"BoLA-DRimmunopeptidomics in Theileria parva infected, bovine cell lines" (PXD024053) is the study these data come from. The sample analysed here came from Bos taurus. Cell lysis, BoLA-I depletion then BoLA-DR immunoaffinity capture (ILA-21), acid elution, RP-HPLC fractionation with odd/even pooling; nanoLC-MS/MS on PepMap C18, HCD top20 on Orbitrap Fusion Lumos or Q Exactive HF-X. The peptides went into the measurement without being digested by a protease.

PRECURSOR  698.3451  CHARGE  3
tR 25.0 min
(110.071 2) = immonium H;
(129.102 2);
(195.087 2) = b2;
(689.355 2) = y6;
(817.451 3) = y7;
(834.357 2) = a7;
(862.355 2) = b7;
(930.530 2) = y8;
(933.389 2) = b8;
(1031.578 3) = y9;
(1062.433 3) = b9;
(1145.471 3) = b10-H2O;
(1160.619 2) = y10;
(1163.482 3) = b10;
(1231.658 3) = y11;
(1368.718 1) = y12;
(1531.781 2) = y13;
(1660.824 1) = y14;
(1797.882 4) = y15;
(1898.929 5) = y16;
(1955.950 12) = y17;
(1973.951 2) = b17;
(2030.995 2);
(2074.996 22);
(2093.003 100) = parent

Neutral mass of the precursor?
It is 2092.013 Da, since (m/z − 1.00728) × 3 gives that value.

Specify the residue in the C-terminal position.
Threonine [T].

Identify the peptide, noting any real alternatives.
HGTHEYHAETIKNVREAT (99%)